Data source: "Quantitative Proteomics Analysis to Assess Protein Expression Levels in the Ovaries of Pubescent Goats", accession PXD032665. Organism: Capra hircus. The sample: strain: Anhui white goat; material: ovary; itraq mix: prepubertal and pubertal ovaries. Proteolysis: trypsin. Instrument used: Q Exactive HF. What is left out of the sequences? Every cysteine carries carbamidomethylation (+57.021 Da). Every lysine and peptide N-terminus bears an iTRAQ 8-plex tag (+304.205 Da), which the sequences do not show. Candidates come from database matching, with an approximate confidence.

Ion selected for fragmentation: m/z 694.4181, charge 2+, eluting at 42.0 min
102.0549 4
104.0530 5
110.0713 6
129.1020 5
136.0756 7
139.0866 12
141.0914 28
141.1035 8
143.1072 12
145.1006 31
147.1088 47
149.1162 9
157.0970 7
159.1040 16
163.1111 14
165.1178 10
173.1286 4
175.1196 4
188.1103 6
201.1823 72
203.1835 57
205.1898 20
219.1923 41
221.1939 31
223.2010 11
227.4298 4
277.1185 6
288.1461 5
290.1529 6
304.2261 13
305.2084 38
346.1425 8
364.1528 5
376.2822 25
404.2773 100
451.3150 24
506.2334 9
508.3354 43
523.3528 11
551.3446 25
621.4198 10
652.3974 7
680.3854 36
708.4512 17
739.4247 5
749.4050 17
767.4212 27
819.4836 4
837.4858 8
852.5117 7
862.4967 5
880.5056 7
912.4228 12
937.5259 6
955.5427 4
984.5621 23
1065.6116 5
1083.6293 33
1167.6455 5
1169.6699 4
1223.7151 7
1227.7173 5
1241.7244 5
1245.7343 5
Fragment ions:
102.0549 immonium E
305.2084 intact tag
376.2822 a1
404.2773 b1
451.3150 y1
508.3354 y2
523.3528 a2
551.3446 b2
621.4198 y3
652.3974 a3
680.3854 b3
708.4512 y4
739.4247 a4
749.4050 b4-H2O
767.4212 b4
819.4836 y5-H2O
837.4858 y5
852.5117 a5
862.4967 b5-H2O
880.5056 b5
937.5259 b6
984.5621 y6
Proposed peptide: VFESIGK (confidence 99%)
Error: -8.3 ppm
Intensity explained: 43%
Cleavages seen: 6 of 6
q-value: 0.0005
Order taken from the database: none